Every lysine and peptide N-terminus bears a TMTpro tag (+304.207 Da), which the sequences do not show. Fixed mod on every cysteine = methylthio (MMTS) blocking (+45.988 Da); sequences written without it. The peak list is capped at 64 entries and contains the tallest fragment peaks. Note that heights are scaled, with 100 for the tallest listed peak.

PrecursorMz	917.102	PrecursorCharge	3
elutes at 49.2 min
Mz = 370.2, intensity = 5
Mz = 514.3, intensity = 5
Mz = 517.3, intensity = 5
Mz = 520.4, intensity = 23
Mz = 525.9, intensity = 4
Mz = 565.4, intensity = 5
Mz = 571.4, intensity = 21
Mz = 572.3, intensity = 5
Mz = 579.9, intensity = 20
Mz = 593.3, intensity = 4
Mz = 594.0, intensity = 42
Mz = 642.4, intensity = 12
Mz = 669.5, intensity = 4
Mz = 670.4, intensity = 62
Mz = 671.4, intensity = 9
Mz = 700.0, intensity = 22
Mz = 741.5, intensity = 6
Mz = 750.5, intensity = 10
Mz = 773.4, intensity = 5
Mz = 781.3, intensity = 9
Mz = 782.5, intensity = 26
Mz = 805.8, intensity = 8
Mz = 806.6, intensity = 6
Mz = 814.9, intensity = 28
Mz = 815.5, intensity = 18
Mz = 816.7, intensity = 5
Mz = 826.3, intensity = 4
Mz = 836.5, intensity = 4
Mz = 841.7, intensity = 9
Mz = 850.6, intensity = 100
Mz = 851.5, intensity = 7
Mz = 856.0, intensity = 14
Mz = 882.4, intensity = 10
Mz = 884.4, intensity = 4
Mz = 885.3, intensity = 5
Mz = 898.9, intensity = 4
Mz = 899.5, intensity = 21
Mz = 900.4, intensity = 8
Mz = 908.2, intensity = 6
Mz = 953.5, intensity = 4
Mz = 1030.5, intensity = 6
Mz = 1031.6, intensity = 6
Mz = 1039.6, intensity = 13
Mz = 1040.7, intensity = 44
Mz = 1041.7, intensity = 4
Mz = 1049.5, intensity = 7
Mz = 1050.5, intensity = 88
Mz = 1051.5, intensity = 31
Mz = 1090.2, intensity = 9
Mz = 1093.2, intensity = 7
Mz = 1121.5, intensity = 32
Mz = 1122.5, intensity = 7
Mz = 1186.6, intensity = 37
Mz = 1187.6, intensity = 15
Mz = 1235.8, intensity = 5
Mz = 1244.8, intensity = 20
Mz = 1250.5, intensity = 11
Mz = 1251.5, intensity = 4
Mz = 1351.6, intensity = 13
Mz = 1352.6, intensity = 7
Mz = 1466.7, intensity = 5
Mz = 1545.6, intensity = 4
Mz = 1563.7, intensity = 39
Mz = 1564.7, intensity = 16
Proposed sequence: EHVPSGQFPDTEAPATSETSN[Deamidated]SR (good, 90%)
Source protein: Starch-binding domain-containing protein 1 (STBD1, O95210)
Protein positions: 113-135
Order taken from the database: E1-H2, P4-Q7, S17-E18, T19-N21, S22-R23
Peaks accounted for: {"850.6": "b13^2", "1050.5": "y10", "670.4": "b3", "1040.7": "y20^2", "594.0": "b8^2", "1563.7": "y15", "1186.6": "b8", "1121.5": "y11", "1051.5": "y10 isotope", "814.9": "b12^2", "782.5": "y15^2", "520.4": "b7^2", "700.0": "b10^2", "571.4": "b2", "1244.8": "b21^2", "1564.7": "y15 isotope", "1187.6": "b8 isotope", "856.0": "y16^2", "1039.6": "b7", "1351.6": "y13", "642.4": "a3 or b9^2", "1250.5": "y12", "750.5": "b11^2", "882.4": "y8", "671.4": "b3 isotope", "841.7": "b13-H2O^2", "781.3": "y7", "1090.2": "y21^2", "1122.5": "y11 isotope", "1352.6": "y13 isotope", "1093.2": "b18^2", "1031.6": "y20-H2O^2", "741.5": "b11-H2O^2", "565.4": "y5", "572.3": "b2 isotope", "1466.7": "y14", "953.5": "y9", "525.9": "y10^2", "1251.5": "y12 isotope", "836.5": "b5-H2O", "1545.6": "y15-H2O", "898.9": "b14^2"}

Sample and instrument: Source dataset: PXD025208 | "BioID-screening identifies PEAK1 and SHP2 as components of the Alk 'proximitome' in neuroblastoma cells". The sample was sourced from Homo sapiens. Recorded for this sample: strain: neuroblastoma cell line expressing inducible ALK-BirA*; material: cells; extract: streptavidin pull-down of biotinylated proteins. The digesting enzyme was trypsin. Instrument: Orbitrap Fusion Lumos (fragmentation by CID). Expect fragment mass errors of up to 0.5 m/z.